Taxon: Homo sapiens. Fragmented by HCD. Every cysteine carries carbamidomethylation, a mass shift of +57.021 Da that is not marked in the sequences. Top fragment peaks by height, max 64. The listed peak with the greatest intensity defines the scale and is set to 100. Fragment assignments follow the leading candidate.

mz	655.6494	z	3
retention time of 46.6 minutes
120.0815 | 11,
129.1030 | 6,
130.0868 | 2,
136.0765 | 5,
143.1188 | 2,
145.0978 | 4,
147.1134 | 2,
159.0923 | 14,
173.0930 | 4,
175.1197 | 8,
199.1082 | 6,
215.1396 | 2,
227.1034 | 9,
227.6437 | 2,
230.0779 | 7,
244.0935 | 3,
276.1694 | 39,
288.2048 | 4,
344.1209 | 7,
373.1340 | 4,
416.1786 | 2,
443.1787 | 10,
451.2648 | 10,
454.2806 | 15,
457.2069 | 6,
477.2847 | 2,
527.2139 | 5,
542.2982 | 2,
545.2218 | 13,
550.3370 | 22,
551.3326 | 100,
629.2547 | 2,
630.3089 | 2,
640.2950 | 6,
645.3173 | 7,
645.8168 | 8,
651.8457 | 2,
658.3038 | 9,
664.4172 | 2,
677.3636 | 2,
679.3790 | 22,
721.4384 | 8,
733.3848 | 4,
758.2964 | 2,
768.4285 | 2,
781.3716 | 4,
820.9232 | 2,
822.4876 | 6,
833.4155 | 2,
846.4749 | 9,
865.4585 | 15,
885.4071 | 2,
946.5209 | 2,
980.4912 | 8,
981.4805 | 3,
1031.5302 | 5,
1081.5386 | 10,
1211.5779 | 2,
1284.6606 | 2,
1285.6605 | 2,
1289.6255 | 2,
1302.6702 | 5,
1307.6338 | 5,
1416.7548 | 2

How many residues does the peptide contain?
It has 16 residues.

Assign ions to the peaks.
{"175.1197": "y1 +R", "288.2048": "y2 +L", "451.2648": "y3 +Y", "550.3370": "y4 +V", "679.3790": "y5 +E", "865.4585": "y6 +W", "980.4912": "y7 +D", "1081.5386": "y8 +T", "1307.6338": "y10 +PE", "173.0930": "b2 +TA", "416.1786": "b4 +DQ", "545.2218": "b5 +E", "658.3038": "b6 +I", "1289.6255": "y10-H2O", "645.3173": "y10-H2O++", "527.2139": "b5-H2O", "640.2950": "b6-H2O", "145.0978": "a2", "630.3089": "a6", "373.1340": "int. DQE", "443.1787": "int. PETD", "629.2547": "int. PETDW", "136.0765": "imm. Y", "159.0923": "imm. W", "645.8168": "y10-H2O++ 13C"}

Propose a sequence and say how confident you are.
TADQEIPETDWEVYLR - 99%

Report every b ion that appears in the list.
b2, b4, b5 and b6.

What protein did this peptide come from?
Replication factor C subunit 3 (RFC3, P40938), residues 241 to 256.

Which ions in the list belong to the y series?
y1, y2, y3, y4, y5, y6, y7, y8 and y10.